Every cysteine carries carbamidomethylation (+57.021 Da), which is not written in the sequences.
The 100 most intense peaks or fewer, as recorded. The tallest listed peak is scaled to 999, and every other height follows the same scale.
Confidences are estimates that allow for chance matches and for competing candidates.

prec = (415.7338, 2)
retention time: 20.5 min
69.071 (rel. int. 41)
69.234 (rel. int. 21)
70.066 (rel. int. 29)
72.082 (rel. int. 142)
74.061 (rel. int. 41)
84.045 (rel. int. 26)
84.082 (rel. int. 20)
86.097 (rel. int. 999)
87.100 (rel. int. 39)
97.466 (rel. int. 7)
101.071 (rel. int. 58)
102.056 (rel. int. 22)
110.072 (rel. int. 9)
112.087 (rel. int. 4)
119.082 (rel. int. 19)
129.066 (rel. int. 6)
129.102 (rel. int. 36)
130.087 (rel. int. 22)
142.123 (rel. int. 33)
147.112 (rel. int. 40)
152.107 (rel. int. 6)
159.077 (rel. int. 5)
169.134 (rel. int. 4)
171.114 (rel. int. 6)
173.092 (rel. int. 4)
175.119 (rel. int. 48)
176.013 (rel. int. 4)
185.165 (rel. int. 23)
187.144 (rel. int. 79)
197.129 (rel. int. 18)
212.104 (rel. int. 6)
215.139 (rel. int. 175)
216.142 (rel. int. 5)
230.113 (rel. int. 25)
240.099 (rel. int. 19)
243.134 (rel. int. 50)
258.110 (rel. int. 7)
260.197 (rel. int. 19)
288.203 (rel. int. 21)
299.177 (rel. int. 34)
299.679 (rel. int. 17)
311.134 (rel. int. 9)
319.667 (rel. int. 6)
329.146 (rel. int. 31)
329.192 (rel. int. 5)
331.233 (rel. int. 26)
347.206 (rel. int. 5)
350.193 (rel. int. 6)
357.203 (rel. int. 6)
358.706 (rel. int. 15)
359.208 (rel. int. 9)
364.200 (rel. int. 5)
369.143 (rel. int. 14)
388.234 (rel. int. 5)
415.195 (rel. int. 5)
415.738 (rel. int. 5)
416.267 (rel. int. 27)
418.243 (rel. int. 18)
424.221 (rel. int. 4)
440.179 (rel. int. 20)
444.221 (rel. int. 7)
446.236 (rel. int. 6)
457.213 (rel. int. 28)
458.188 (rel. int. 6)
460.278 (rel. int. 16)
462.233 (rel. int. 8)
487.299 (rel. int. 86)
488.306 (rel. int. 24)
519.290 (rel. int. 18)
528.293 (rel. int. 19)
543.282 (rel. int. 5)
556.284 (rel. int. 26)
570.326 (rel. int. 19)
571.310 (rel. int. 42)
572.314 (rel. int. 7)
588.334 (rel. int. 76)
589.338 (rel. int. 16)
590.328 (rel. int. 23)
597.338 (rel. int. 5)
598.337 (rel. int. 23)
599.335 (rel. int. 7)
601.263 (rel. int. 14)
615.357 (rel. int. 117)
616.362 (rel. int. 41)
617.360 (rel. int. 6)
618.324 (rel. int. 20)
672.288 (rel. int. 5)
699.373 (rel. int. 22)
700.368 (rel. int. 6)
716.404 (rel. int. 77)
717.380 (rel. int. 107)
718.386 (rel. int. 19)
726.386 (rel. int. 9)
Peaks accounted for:
147.112: y1
260.197: y2
331.233: y3
460.278: y4
588.334: y5
717.380: y6
243.134: b2
129.102: y1-H2O
130.087: y1-NH3
570.326: y5-H2O
571.310: y5-NH3
699.373: y6-H2O
215.139: a2
230.113: internal-EQ-CO
240.099: internal-EQ-H2O
258.110: internal-EQ
311.134: internal-QEA-H2O
329.146: internal-QEA
458.188: internal-EQEA
84.045: Imm-E-H2O
84.082: Imm-K-NH3
86.097: Imm-L/I
101.071: Imm-Q
102.056: Imm-E
87.100: Imm-L/I iso1
216.142: a2 iso1
572.314: y5-NH3 iso1
589.338: y5 iso1
718.386: y6 iso1
Top candidate: IEQEALK (confidence 99%)
Mass error: -1.8 ppm; Bonds covered: 6 of 6; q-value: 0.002

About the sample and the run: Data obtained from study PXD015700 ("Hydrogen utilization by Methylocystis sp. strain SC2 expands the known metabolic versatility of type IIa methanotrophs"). The material is from Methylocystis hydrogenophila. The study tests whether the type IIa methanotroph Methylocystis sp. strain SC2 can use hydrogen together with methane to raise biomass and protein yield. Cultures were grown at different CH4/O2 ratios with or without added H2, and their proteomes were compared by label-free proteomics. The sample: strain: SC2; material: cells. The digest was prepared with trypsin. The peptides were measured on Q Exactive.